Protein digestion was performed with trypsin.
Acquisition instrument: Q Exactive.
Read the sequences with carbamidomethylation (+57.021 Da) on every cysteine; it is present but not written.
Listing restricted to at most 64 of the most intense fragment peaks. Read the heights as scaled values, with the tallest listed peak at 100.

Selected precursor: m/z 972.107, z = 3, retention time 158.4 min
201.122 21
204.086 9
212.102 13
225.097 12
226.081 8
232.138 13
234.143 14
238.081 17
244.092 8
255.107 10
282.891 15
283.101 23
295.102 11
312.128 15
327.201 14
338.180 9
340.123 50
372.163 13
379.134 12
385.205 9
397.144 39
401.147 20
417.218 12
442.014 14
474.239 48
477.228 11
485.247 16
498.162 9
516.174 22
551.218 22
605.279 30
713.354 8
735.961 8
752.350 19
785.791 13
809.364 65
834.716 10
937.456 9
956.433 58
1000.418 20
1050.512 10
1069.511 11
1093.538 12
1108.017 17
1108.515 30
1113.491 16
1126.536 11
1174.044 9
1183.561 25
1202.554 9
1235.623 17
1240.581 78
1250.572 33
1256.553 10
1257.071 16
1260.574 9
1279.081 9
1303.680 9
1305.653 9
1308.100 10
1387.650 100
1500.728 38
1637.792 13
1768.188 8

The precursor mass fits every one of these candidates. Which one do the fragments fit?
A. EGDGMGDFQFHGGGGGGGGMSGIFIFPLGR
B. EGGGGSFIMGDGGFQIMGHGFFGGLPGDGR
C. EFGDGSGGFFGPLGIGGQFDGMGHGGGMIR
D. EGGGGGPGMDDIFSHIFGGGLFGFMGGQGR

Select D (EGGGGGPGMDDIFSHIFGGGLFGFMGGQGR).

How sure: secure
Marked peaks: 1387.65 (y14); 1240.58 (y13); 809.36 (y8); 956.43 (y9); 340.12 (b5-H2O); 474.24 (y5); 397.14 (b6-H2O); 1500.73 (y15); 1250.57 (y24(2+)); 605.28 (y6); 1108.52 (y21(2+) 13C); 1183.56 (y12); 283.10 (b4-H2O); 516.17 (int PGMDD); 551.22 (b8-H2O); 401.15 (int PGMD); 752.35 (y7); 1108.02 (y21(2+)); 485.25 (int IFSH); 232.14 (y2); 372.16 (int FSH); 212.10 (int GGP); 1637.79 (y16); 417.22 (y4); 225.10 (int SH); 1069.51 (y10); 1126.54 (y11); 1050.51 (y20(2+)); 338.18 (int SHI); 1279.08 (y25(2+)); 226.08 (b3-H2O); 244.09 (b3)